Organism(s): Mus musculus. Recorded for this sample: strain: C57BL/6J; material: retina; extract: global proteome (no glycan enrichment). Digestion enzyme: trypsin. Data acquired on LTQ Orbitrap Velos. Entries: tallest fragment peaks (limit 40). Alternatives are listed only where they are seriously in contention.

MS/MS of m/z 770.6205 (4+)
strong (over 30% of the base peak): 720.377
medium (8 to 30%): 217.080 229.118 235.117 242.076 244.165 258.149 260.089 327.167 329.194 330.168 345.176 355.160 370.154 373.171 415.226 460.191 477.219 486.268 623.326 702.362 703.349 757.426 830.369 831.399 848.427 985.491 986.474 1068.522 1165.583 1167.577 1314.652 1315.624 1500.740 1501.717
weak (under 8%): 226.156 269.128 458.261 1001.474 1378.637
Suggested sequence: TVLDSGISELM[Oxidation]THMWFVMHQPHAGNPK 0.30; alternatively TVLDSGISELMTHM[Oxidation]WFVMHQPHAGNPK 0.30; alternatively TVLDSGISELMTHMWFVM[Oxidation]HQPHAGNPK 0.25
The fragments leave the site open.
Organism: Mus musculus
Fragment matches for the first candidate:
ion	m/z
internal SE	217.080
y2-H2O	226.156
internal LD	229.118
internal PH	235.117
internal DSG-H2O	242.076
y2	244.165
internal DSG	260.089
internal ISE	330.168
internal SGIS	345.176
internal THM	370.154
internal LDSG	373.171
y4	415.226
internal PHAGN	477.219
y5	486.268
y6	623.326
y7-NH3	703.349
y7	720.377
y8-NH3	831.399
y8	848.427
y9	985.491